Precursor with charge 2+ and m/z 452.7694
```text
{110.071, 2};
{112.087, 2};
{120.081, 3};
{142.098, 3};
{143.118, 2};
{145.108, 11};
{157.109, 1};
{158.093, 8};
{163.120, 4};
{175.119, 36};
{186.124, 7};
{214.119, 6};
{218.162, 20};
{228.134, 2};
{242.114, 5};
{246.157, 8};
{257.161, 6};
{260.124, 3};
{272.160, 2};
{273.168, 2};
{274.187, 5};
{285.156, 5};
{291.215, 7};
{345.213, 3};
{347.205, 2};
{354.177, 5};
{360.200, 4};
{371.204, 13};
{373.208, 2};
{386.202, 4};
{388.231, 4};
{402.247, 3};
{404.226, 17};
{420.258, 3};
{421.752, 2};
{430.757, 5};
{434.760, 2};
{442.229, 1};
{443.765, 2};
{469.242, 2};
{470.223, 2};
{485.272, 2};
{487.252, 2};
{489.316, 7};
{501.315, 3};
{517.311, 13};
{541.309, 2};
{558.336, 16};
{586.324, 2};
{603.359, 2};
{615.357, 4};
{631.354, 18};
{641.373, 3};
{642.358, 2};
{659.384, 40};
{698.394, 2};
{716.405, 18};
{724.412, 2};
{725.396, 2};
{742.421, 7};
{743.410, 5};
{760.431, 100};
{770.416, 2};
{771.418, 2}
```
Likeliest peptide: [iTRAQ4plex]-TTGINVR
ID confidence: firm
Modified residues: an iTRAQ 4-plex tag on the N-terminus
Calculated monoisotopic mass: 903.5260 Da
Precursor mass error: -1.9 ppm
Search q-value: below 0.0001
Protein's organism: Mus musculus
Order taken from the database: none
Ion assignments:
| m/z | ion |
|---|---|
| 175.12 | y1 |
| 274.19 | y2 |
| 388.23 | y3 |
| 501.32 | y4 |
| 558.34 | y5 |
| 659.38 | y6 |
| 246.16 | b1 |
| 347.21 | b2 |
| 404.23 | b3 |
| 517.31 | b4 |
| 631.35 | b5 |
| 157.11 | y1-H2O |
| 158.09 | y1-NH3 |
| 257.16 | y2-NH3 |
| 371.20 | y3-NH3 |
| 541.31 | y5-NH3 |
| 641.37 | y6-H2O |
| 642.36 | y6-NH3 |
| 218.16 | a1 |
| 489.32 | a4 |
| 603.36 | a5 |
| 443.77 | precursor-H2O(2+) |
| 186.12 | NV-CO internal |
| 214.12 | NV internal |
| 228.13 | IN internal |
| 272.16 | TGI internal |
| 285.16 | GIN internal |
| 386.20 | TGIN internal |
| 112.09 | Imm-R-NH3 |
| 145.11 | whole tag |

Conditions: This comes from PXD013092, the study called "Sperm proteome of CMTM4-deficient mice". This sample is of Mus musculus origin. Sample details: material: sperm; itraq mix: Cmtm4 knockout and wild type. Protease for the digest: trypsin. The experiment used Q Exactive as its mass spectrometer.